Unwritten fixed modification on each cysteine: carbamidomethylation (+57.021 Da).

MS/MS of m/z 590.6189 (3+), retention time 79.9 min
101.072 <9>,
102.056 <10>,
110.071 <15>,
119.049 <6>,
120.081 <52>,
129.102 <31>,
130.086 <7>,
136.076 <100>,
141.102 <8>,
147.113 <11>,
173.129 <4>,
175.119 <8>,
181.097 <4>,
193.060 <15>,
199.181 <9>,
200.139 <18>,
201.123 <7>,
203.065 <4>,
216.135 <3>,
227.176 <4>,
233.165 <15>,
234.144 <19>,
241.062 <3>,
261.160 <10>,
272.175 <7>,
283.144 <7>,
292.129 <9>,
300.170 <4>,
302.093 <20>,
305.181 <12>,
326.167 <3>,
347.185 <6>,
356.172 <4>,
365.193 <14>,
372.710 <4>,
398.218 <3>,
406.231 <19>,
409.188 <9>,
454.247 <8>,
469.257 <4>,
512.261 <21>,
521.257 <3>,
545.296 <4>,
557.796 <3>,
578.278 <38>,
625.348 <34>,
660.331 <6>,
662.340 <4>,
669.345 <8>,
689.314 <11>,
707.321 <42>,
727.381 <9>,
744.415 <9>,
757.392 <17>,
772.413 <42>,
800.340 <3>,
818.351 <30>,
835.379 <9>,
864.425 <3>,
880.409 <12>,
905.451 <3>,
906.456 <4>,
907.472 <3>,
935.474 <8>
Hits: {"NIHFLFYQEGDTASK": "99%"}
Modified residues: none; Precursor error: -4.1 ppm; Explained intensity: 74%; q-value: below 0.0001; Residues whose order the peaks leave open: N1-H3
Fragment ions:
101.072 <9> [imm Q],
102.056 <10> [imm E],
110.071 <15> [imm H],
119.049 <6> [none],
120.081 <52> [imm F],
129.102 <31> [y(1)-18],
130.086 <7> [y(1)-17],
136.076 <100> [imm Y],
141.102 <8> [none],
147.113 <11> [y(1)],
173.129 <4> [none],
175.119 <8> [none],
181.097 <4> [none],
193.060 <15> [none],
199.181 <9> [none],
200.139 <18> [a(2)],
201.123 <7> [none],
203.065 <4> [none],
216.135 <3> [y(2)-18],
227.176 <4> [none],
233.165 <15> [internal-FL-28],
234.144 <19> [y(2)],
241.062 <3> [none],
261.160 <10> [internal-FL],
272.175 <7> [none],
283.144 <7> [none],
292.129 <9> [internal-YQ],
300.170 <4> [none],
302.093 <20> [none],
305.181 <12> [y(3)],
326.167 <3> [none],
347.185 <6> [b(3)-18],
356.172 <4> [none],
365.193 <14> [b(3)],
372.710 <4> [none],
398.218 <3> [internal-IHF],
406.231 <19> [y(4)],
409.188 <9> [y(8)-18(2+)],
454.247 <8> [none],
469.257 <4> [none],
512.261 <21> [b(4)],
521.257 <3> [y(5)],
545.296 <4> [none],
557.796 <3> [none],
578.278 <38> [y(6)],
625.348 <34> [b(5)],
660.331 <6> [none],
662.340 <4> [none],
669.345 <8> [none],
689.314 <11> [y(7)-18],
707.321 <42> [y(7)],
727.381 <9> [none],
744.415 <9> [a(6)],
757.392 <17> [none],
772.413 <42> [b(6)],
800.340 <3> [none],
818.351 <30> [y(8)-17],
835.379 <9> [y(8)],
864.425 <3> [none],
880.409 <12> [none],
905.451 <3> [none],
906.456 <4> [none],
907.472 <3> [none],
935.474 <8> [b(7)]

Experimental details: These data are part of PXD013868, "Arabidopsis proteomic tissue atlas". Sampled organism(s): Arabidopsis thaliana. Recorded for this sample: strain: Columbia-0; genotype: wild type. The proteins had been digested by trypsin. Spectra were acquired by HCD fragmentation; the instrument was Q Exactive HF.